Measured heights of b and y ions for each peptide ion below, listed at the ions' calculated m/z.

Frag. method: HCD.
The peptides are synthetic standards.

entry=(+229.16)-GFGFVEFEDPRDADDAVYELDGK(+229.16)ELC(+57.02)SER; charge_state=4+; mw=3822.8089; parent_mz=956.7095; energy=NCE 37
m/z;Intensity;annotation
175.119;90;y1+
287.192;30;b1+
391.194;10;y3+
434.260;30;b2+
491.282;40;b3+
551.224;10;y4+
604.319;410;y8++
638.350;100;b4+
661.832;20;y9++
664.308;30;y5+
718.374;50;y10++
737.418;80;b5+
782.896;10;y11++
793.351;10;y6+
813.393;20;b12++
856.413;999;y20+++
864.427;30;y12++
866.461;110;b6+
906.426;20;b14++
913.961;20;y13++
949.480;100;y14++
963.939;30;b15++
999.458;20;b16++
1006.993;60;y15++
1013.529;30;b7+
1048.992;10;b17++
1064.507;10;y16++
1100.026;30;y17++
1142.572;40;b8+
1157.539;40;y18++
1257.599;490;b9+
1284.116;20;y20++
1309.100;20;b21++
1322.657;20;y9+

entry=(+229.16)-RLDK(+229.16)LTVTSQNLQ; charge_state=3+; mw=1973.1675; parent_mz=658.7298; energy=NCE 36
m/z;Intensity;annotation
147.076;490;y1+
193.639;10;b1++
260.160;160;y2+
307.695;50;b3++
374.203;10;y3+
386.271;20;b1+
486.324;50;b4++
542.866;20;b5++
593.390;70;b6++
614.382;180;b3+
642.924;160;b7++
693.448;130;b8++
736.964;190;b9++
800.993;440;b10++
858.014;999;b11++
914.556;60;b12++

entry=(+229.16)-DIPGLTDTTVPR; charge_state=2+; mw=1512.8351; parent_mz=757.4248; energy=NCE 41
m/z;Intensity;annotation
175.119;80;y1+
272.172;200;y2+
345.197;999;b1+
371.240;40;y3+
458.281;280;b2+
472.288;40;y4+
555.334;40;b3+
573.336;410;y5+
612.355;120;b4+
688.362;20;y6+
725.440;110;b5+
789.410;30;y7+
826.487;30;b6+
902.494;10;y8+
941.514;90;b7+
959.516;50;y9+
1042.562;20;b8+
1056.568;280;y10+
1143.609;20;b9+
1169.652;150;y11+

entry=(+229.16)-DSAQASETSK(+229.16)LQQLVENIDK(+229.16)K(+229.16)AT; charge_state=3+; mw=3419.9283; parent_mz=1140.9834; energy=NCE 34
m/z;Intensity;annotation
345.197;493;b1+
432.229;150;b2+
453.313;999;y4++
503.266;205;b3+
548.361;123;y3+
624.390;164;y7++
631.325;370;b4+
688.911;123;y8++
702.362;287;b5+
732.391;329;b10++
788.933;424;b11++
794.987;96;y10++
852.962;465;b12++
859.017;96;y11++
905.618;725;y4+
916.991;780;b13++
918.437;219;b7+
973.533;712;b14++
1020.645;246;y5+
1023.068;712;b15++
1087.589;424;b16++
1144.610;205;b17++
1201.152;110;b18++
1247.772;315;y7+
1252.257;137;y16++
1258.666;329;b19++
1360.294;110;y18++
1376.815;315;y8+
1395.813;110;y19++
1459.842;96;y20++
1475.883;150;y9+
1538.876;137;y22++
1845.085;82;y12+

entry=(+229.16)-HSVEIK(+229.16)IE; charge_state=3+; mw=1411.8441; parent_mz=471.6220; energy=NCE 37
m/z;Intensity;annotation
148.060;160;y1+
184.118;160;b1++
227.634;330;b2++
261.145;200;y2+
277.168;180;b3++
341.690;559;b4++
367.229;669;b1+
398.232;40;b5++
454.261;999;b2+
553.330;330;b3+
576.861;839;b6++
618.402;669;y3+
682.372;799;b4+
731.486;200;y4+
795.456;50;b5+
860.529;180;y5+

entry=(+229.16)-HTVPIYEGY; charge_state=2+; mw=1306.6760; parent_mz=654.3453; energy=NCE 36
m/z;Intensity;annotation
182.081;200;y1+
239.103;110;y2+
332.703;90;b4++
367.229;130;b1+
368.145;10;y3+
389.245;50;b5++
468.277;360;b2+
531.209;10;y4+
567.345;999;b3+
664.398;100;b4+
741.345;10;y6+
777.482;360;b5+
940.545;60;b6+
1069.588;20;b7+
1126.609;10;b8+

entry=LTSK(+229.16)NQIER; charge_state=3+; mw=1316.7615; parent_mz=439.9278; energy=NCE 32
m/z;Intensity;annotation
175.119;220;y1+
215.139;90;b2+
304.162;100;y2+
417.246;230;y3+
508.806;120;y6++
545.304;80;y4+
552.322;999;y7++
602.846;689;y8++
659.347;210;y5+

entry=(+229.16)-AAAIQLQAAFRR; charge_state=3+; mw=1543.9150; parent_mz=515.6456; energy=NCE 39
m/z;Intensity;annotation
175.119;460;y1+
239.648;10;y3++
275.166;30;y4++
301.207;70;b1+
310.685;50;y5++
331.220;10;y2+
372.244;190;b2+
374.714;60;y6++
431.256;80;y7++
443.282;999;b3+
478.288;40;y3+
495.286;40;y8++
549.326;70;y4+
551.828;30;y9++
556.366;669;b4+
587.346;30;y10++
620.363;130;y5+
622.865;80;y11++
684.424;450;b5+
685.909;120;b11++
748.421;80;y6+
797.508;80;b6+
861.505;50;y7+
925.567;10;b7+
989.564;20;y8+

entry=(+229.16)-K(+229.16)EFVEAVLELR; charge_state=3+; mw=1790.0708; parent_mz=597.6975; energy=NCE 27
m/z;Intensity;annotation
288.203;856;y2+
358.739;143;b2++
546.329;143;b5++
581.847;143;b6++
631.381;285;b7++
687.924;285;b8++
752.445;999;b9++

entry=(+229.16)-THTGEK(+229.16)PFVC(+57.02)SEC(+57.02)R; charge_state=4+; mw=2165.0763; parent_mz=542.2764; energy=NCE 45
m/z;Intensity;annotation
175.119;559;y1+
234.642;310;b2++
285.166;170;b3++
313.677;170;b4++
331.218;370;b1+
335.150;999;y2+
371.554;160;b6+++
378.198;170;b5++
403.905;40;b7+++
464.192;80;y3+
468.277;420;b2+
551.224;260;y4+
556.827;240;b6++
569.324;50;b3+
605.353;20;b7++
626.346;80;b4+
678.887;30;b8++
706.355;30;y9++
711.255;440;y5+
755.389;140;b5+
810.323;220;y6+
957.392;120;y7+
1054.444;160;y8+

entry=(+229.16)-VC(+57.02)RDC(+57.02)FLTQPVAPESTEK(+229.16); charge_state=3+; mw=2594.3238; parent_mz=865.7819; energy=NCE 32
m/z;Intensity;annotation
329.239;29;b1+
376.276;185;y1+
380.702;100;b4++
460.250;357;y6++
495.769;143;y7++
505.318;114;y2+
534.252;43;b6++
590.794;114;b7++
593.829;114;y9++
606.366;114;y3+
641.318;157;b8++
693.398;300;y4+
705.347;928;b9++
753.873;257;b10++
760.397;29;b4+
803.408;557;b11++
822.441;114;y5+
838.926;557;b12++
918.474;29;y14++
919.493;999;y6+
951.974;29;b14++
990.531;314;y7+
1089.599;57;y8+
1180.580;29;b7+
1186.652;228;y9+
1281.628;43;b8+
1409.687;100;b9+
1676.845;29;b12+

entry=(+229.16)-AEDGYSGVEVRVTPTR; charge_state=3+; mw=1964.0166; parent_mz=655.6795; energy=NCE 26
m/z;Intensity;annotation
175.119;300;y1+
301.207;60;b1+
365.222;10;y6++
373.219;60;y3+
414.756;999;y7++
430.250;70;b2+
474.267;60;y4+
528.812;10;y9++
545.277;350;b3+
557.322;30;y10++
573.336;70;y5+
600.838;30;y11++
602.298;60;b4+
696.852;70;b11++
710.881;529;y13++
746.386;30;b12++
765.362;50;b5+
768.394;50;y14++
796.910;90;b13++
832.916;50;y15++
852.394;20;b6+
895.960;210;b15++
909.415;70;b7+
1008.484;30;b8+
1137.526;100;b9+

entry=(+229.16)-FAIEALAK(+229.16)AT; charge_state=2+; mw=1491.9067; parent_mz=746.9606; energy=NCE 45
m/z;Intensity;annotation
377.239;879;b1+
448.276;999;b2+
548.361;130;y3+
561.360;350;b3+
619.398;140;y4+
651.913;30;b8++
690.402;589;b4+
732.482;60;y5+
761.440;450;b5+
803.519;50;y6+
874.524;170;b6+
932.561;40;y7+
945.561;80;b7+
1045.646;20;y8+
1116.683;10;y9+

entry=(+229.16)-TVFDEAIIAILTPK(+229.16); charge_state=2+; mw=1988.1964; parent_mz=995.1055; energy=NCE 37
m/z;Intensity;annotation
331.218;190;b1+
376.276;230;y1+
430.286;190;b2+
473.328;999;y2+
574.376;230;y3+
577.355;90;b3+
687.460;160;y4+
692.382;400;b4+
800.544;80;y5+
821.424;300;b5+
871.581;110;y6+
892.461;579;b6+
984.665;70;y7+
1005.545;589;b7+
1097.750;30;y8+
1118.630;310;b8+
1189.667;380;b9+
1297.829;30;y10+
1302.751;120;b10+
1415.835;60;b11+
1516.882;40;b12+